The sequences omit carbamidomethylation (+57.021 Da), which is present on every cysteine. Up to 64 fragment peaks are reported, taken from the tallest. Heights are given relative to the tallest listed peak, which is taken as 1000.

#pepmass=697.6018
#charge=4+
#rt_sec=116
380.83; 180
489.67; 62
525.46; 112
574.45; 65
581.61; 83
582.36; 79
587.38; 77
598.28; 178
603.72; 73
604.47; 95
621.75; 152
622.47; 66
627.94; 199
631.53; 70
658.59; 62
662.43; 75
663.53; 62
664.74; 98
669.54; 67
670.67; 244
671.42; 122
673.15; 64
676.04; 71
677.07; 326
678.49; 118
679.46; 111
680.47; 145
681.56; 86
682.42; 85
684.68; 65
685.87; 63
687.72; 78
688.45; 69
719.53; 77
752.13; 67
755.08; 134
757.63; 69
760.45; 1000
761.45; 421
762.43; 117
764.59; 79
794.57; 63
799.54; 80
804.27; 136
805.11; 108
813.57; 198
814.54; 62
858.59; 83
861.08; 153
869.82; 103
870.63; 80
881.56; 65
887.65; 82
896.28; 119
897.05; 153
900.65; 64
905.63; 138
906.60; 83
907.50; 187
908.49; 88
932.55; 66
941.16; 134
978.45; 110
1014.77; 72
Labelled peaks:
  760.45 y7
  380.83 y7++
  907.50 y8
  978.45 y9
  525.46 y10++
  631.53 y12++
  813.57 b14++
  869.82 b15++
  905.63 b16++
  941.16 b17++
  755.08 b13-H2O++
  861.08 b15-H2O++
  761.45 y7 isotope
  908.49 y8 isotope
Best hit: EVDW[Trp->Kynurenin]TQLDHVIDAVIAAM[Oxidation]PQFAGIK
Reliability: outside chance

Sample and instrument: The peptides result from digestion with trypsin. MS used: LTQ Orbitrap Velos. MS2 resolution: low (0.5 m/z tolerance).